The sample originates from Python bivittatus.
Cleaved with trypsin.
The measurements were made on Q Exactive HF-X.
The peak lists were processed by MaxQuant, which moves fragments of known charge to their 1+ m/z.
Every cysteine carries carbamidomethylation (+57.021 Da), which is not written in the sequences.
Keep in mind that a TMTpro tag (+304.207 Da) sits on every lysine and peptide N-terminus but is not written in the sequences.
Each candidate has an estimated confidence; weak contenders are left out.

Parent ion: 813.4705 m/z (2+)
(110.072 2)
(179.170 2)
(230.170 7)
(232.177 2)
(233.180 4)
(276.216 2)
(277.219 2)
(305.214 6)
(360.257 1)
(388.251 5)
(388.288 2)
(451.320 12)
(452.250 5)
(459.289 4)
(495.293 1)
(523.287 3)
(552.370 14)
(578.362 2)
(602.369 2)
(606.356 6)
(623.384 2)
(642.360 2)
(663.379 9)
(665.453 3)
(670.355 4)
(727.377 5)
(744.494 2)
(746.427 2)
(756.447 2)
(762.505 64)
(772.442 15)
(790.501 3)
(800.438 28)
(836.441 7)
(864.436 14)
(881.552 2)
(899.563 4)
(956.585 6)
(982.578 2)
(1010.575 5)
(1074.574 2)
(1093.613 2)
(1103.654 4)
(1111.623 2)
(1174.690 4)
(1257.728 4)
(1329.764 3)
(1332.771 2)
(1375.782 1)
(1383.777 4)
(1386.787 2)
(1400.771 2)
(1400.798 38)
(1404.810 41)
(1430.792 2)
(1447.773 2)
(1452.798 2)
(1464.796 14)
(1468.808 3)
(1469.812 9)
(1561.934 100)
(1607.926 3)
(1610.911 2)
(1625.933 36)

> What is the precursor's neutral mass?
Evaluating 2 × (m/z − 1.00728) gives 1624.926 Da.

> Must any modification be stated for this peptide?
Yes, this peptide has oxidation on M1.

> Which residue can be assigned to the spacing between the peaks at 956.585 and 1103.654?
A difference of 147.069 is observed; it matches phenylalanine (F), residue mass 147.068.

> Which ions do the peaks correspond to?
- 110.072: immonium H
- 305.214: whole tag
- 451.320: y1
- 452.250: b1
- 459.289: b2-CH4SO
- 495.293: a2
- 523.287: b2
- 552.370: y2
- 606.356: b3-CH4SO
- 642.360: a3
- 663.379: b4-CH4SO
- 665.453: y3
- 670.355: b3
- 727.377: b4
- 744.494: y4-H2O
- 762.505: y4
- 800.438: b5-CH4SO
- 836.441: a5
- 864.436: b5
- 881.552: y5-H2O
- 899.563: y5
- 956.585: y6
- 1010.575: b7-CH4SO
- 1074.574: b7
- 1103.654: y7
- 1111.623: b8-CH4SO
- 1174.690: y8
- 1625.933: precursor

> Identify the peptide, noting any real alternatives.
M(+15.99)AFGHPITK
P(correct): 99%

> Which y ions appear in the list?
y1, y2, y3, y4, y5, y6, y7 and y8.

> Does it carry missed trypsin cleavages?
Zero missed sites.